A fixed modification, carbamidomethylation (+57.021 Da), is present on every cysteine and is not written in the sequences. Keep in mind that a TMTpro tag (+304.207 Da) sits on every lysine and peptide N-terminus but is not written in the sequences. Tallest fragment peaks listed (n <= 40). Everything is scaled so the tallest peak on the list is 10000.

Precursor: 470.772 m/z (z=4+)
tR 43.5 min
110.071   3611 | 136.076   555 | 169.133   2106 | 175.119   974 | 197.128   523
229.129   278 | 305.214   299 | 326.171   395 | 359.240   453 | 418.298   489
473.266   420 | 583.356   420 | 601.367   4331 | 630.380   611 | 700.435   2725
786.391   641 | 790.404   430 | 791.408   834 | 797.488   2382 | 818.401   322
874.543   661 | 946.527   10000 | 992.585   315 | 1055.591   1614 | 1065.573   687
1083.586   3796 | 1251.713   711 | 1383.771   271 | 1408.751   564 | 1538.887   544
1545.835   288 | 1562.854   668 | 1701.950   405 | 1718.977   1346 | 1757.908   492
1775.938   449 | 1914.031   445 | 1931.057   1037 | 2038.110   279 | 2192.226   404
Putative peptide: RLEAGDHPVELLAR (very strong)
Modified residues: only the fixed ones
Calculated mass: 1879.0600 Da
Share of listed intensity explained: 74%
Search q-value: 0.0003
From protein: SPARC (Sparc, P16975)
Location: 203-216
Species: Rattus norvegicus
Order taken from the database: R1-D6, L12-A13
Peak identities:
- 110.071: immonium H
- 169.133: int(PV-CO)
- 175.119: y_1
- 197.128: int(PV)
- 229.129: y_2-NH3
- 305.214: cleaved tag
- 326.171: int(PVE)
- 359.240: y_3
- 583.356: y_5-H2O
- 601.367: y_5
- 700.435: y_6
- 797.488: y_7
- 946.527: b_6
- 1055.591: a_7
- 1065.573: b_7-H2O
- 1083.586: b_7
- 1408.751: b_10

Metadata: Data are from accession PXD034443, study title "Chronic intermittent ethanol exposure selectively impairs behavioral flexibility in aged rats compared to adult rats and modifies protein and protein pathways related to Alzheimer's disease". Species sampled: Rattus norvegicus. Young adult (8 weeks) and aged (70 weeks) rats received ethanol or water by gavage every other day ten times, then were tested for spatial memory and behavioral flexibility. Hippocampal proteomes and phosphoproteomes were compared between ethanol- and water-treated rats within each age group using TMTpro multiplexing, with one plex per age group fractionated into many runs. Sample conditions: material: hippocampus; time: young adult (8 weeks old at start); tmt mix: ethanol gavage and water gavage rats; fraction: 21. Enzymatic digestion was performed using trypsin. The peptides were measured on Q Exactive HF.